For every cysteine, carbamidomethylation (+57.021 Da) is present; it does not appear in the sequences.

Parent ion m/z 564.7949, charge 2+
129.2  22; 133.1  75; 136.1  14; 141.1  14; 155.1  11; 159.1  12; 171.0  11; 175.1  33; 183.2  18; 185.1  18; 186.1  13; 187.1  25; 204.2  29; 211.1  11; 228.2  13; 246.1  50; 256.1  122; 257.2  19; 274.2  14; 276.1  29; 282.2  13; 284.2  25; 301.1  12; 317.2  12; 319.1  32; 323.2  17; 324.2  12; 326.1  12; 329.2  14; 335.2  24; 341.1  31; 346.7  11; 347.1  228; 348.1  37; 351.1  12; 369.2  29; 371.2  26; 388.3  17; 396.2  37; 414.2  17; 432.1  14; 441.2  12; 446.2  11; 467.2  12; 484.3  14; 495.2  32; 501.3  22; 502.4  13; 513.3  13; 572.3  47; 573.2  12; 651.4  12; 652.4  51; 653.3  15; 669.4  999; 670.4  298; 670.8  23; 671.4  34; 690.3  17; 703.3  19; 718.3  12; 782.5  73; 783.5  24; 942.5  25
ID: ADCIPALNVR [high]
Mods: only the fixed ones; Formula: C47H81N15O15S; From protein: Glycine amidinotransferase (Tery_3130, Q10ZR4); Organism: Trichodesmium erythraeum; Residues the ladder does not order: A1-D2, L7-V9
Marked peaks:
  669.4 y6
  670.4 y6 iso1
  347.1 b3
  256.1 y2-H2O
  782.5 y7
  652.4 y6-NH3
  572.3 y5
  175.1 y1
  319.1 a3
  371.2 y3-NH3
  187.1 b2
  942.5 y8
  783.5 y7 iso1
  335.2 y6^2
  501.3 y4
  653.3 y6-NH3 iso1
  573.2 y5 iso1

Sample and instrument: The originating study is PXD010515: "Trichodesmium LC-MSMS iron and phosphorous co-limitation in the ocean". The sample material stems from Trichodesmium erythraeum IMS101. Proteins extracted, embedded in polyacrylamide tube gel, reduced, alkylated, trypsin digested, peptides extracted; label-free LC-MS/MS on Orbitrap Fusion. Conditions of this sample: strain: IMS101. The proteins had been digested by trypsin. The mass spectrometer used for acquisition was Orbitrap Fusion. Low-resolution MS/MS; allow 0.5 m/z on fragment masses.